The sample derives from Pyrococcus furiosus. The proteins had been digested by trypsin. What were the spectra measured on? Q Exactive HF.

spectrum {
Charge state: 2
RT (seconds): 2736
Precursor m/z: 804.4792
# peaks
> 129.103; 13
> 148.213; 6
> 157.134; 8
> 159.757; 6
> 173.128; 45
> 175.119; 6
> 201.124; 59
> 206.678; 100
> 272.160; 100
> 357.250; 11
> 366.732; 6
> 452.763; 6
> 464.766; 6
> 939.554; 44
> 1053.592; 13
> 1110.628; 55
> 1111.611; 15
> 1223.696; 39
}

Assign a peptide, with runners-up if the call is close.
1. TVAIIGNPIQIEIAR (prob. 99%)

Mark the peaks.
272.160 [b3] | 201.124 [b2] | 1110.628 [y10] | 173.128 [a2] | 939.554 [y8] | 1223.696 [y11] | 1053.592 [y9] | 175.119 [y1]

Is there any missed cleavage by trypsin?
No site was missed.

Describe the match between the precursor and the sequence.
The error is +2.0 ppm, given a calculated m/z of 804.4776.

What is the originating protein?
RNA-processing protein (PFDSM3638_07975, A0A5C0XQ99), residues 170 to 184.

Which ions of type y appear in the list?
y1, y8, y9, y10 and y11.